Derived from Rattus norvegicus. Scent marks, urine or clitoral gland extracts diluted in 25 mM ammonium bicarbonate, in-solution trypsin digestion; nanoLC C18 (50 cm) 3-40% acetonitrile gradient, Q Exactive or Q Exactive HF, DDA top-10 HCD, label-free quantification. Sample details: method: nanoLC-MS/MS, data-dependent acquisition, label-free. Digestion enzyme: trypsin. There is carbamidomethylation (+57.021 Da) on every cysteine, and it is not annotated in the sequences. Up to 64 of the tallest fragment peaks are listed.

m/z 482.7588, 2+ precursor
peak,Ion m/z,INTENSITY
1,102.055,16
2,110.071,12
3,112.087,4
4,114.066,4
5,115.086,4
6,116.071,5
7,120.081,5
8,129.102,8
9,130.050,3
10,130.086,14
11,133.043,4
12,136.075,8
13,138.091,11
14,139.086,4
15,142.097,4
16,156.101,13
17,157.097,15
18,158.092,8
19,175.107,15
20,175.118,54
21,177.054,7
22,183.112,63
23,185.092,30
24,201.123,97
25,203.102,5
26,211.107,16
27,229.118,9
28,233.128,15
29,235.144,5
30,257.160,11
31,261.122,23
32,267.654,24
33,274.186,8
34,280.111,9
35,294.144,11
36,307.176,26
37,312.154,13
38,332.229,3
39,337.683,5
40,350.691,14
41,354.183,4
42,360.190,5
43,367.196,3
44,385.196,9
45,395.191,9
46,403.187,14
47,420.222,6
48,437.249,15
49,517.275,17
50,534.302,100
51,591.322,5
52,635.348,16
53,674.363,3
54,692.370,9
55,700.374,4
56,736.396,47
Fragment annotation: 112.087 is imm(R-17); 136.075 is imm(Y); 158.092 is y1-17; 175.107 is int. TT-28; 175.118 is y1; 185.092 is int. TT-18; 201.123 is a2; 203.102 is int. TT; 211.107 is b2-18; 229.118 is b2; 233.128 is int. PY-28; 257.160 is y2-17; 261.122 is int. PY; 267.654 is y4^2; 274.186 is y2; 312.154 is b3-18; 360.190 is y6-17^2; 420.222 is y3-17; 437.249 is y3; 517.275 is y4-17; 534.302 is y4; 635.348 is y5; 736.396 is y6
Proposed sequence: DLTTPYVR
ID confidence: 55%
Not ruled out: EVTTPYVR (prob. 35%)